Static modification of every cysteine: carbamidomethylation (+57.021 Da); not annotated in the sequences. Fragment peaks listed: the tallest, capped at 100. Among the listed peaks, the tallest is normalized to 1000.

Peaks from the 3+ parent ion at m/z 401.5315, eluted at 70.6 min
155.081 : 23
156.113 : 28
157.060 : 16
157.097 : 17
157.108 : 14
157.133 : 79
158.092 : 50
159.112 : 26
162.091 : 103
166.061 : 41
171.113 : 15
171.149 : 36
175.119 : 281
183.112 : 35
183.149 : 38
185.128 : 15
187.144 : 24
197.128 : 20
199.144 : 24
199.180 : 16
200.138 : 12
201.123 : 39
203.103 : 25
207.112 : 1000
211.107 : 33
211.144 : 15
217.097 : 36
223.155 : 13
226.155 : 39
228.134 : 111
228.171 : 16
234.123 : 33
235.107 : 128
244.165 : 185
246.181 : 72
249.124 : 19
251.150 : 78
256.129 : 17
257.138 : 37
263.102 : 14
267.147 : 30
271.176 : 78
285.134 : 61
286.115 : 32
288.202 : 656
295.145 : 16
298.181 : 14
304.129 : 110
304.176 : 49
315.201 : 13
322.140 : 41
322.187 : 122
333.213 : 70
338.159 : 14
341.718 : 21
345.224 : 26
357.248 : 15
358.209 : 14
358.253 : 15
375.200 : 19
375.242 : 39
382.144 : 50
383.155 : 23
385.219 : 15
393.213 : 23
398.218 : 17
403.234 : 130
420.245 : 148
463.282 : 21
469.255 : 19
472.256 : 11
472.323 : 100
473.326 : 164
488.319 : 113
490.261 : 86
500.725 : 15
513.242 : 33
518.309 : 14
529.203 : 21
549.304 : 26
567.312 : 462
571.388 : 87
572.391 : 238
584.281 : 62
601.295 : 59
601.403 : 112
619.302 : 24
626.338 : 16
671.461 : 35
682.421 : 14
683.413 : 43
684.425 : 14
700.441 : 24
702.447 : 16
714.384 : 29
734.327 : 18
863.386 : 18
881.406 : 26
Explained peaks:
y(1) +R	175.119
y(2) +L	288.202
y(4) +SD	490.261
y(5) +E	619.302
y(6) +D	734.327
y(7) +F	881.406
b(2) +AI	185.128
b(3) +H	322.187
b(4) +F	469.255
b(5) +D	584.281
y(1)-H2O	157.108
y(1)-NH3	158.092
y(2)-NH3	271.176
y(3)-H2O	385.219
y(5)-H2O	601.295
y(7)-H2O	863.386
y(8)-H2O++	500.725
b(3)-H2O	304.176
a(2)	157.133
internal IHF	398.218
internal IHFD	513.242
internal HFDE	529.203
Peptide: AIHFDESDLR
Reliability: 99%
Modified residues: none; Molecular formula: C52H79N15O18; Mass error: -0.1 ppm; Intensity explained: 27%; Backbone bonds with an ion: 7 of 9; Source protein: Uncharacterized protein (SPO1805, Q5LSG3); Location: 6-15; Organism: Ruegeria pomeroyi; Precursor neutral mass: 1201.573 Da
Likely co-fragmented peptide: SFFSSVK, charge 2, m/z 401.21; its peaks: b(2) 235.107, y(2) 246.181, y(3) 333.213, y(4) 420.245, y(5) 567.312, y(6) 714.384

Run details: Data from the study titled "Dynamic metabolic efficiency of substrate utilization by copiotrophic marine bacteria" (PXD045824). Species listed for the study: Alteromonas macleodii and Ruegeria pomeroyi DSS-3. Sample conditions: strain: DSS-3; material: cells; medium: acetate. The digest was prepared with trypsin. Instrument used: Orbitrap Fusion.